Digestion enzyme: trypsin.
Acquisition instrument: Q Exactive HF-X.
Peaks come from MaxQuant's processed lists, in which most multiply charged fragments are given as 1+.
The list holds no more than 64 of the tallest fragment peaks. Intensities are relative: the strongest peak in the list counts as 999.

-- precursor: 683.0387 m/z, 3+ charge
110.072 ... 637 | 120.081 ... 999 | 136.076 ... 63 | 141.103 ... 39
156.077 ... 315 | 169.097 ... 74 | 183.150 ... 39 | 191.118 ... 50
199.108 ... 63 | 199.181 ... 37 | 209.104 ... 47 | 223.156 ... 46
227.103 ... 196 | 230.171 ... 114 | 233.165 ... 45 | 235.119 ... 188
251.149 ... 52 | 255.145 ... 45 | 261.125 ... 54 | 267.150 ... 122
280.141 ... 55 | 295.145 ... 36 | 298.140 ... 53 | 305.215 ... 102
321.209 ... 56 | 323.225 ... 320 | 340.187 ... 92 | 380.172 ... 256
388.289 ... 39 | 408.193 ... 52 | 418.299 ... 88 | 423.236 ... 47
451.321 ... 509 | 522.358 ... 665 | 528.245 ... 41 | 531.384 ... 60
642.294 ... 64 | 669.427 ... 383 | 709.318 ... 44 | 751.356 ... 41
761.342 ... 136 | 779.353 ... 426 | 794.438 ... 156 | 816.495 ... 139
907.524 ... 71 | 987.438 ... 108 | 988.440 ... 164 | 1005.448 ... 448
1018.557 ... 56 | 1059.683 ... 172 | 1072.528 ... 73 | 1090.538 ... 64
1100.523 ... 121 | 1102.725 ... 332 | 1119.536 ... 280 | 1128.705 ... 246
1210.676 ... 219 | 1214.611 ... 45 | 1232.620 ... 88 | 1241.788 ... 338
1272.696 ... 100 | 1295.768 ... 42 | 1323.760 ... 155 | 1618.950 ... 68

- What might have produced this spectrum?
  HPYFYAPELLFFAK(+304.21) - 0.99

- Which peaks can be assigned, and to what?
  Imm-H 110.072
Imm-F 120.081
Imm-Y 136.076
int(AP-CO) 141.103
int(AP) 169.097
int(PE-CO) 199.108
int(PE) 227.103
b2 235.119
int(PY) 261.125
int(FF-CO) 267.150
int(FF) 295.145
int(APE) 298.140
whole tag 305.215
int(PEL) 340.187
b3-H2O 380.172
int(PYF) 408.193
y1 451.321
y2 522.358
int(PYFYA) 642.294
y3 669.427
a6 751.356
b6-H2O 761.342
b6 779.353
y4 816.495
b8-H2O 987.438
b8 1005.448
b9-H2O 1100.523

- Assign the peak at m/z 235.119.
  The ion at m/z 235.119 is b2, corresponding to the first 2 residues (HP), charge 1+.

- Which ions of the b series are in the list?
  b2, b6 and b8.

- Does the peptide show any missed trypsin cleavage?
  No site was missed.